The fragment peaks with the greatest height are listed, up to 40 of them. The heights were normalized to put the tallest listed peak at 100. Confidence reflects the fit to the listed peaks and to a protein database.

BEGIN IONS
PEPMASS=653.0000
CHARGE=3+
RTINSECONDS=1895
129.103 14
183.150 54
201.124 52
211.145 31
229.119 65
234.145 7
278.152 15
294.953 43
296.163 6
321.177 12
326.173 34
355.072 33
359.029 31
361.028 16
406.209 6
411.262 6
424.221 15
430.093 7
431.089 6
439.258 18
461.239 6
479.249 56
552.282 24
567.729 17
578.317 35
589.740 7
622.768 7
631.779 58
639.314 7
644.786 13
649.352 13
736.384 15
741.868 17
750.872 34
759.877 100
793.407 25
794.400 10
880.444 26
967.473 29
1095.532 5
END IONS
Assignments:
ion	m/z
y2 +SK	234.145
y3 +S	321.177
y5 +GT	479.249
y6 +V	578.317
y7 +A	649.352
y8 +S	736.384
y9 +G	793.407
y10 +S	880.444
y11 +S	967.473
y12 +Q	1095.532
y16^2	759.877
b2 +VE	229.119
b3 +P	326.173
b4 +L	439.258
y1-18	129.103
y5-18	461.239
y16-18^2	750.872
a2	201.124
a4	411.262
internal PL-28	183.150
internal PL	211.145
internal PPT-18	278.152
internal PPT	296.163
internal PPTQ	424.221
internal PPTQQ	552.282
internal PPTQQS	639.314
Candidate peptides:
1. VEPLPPTQQSSGSAVGTSSK: 99%
PTMs: none
Elemental formula: C82H137N23O32
Precursor error: -0.9 ppm
Observed mass: 1955.978 Da
Residues whose order the peaks leave open: V1-E2, P5-Q8, G16-T17, S19-K20

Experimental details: Species sampled: Homo sapiens. Fragmentation technique: HCD.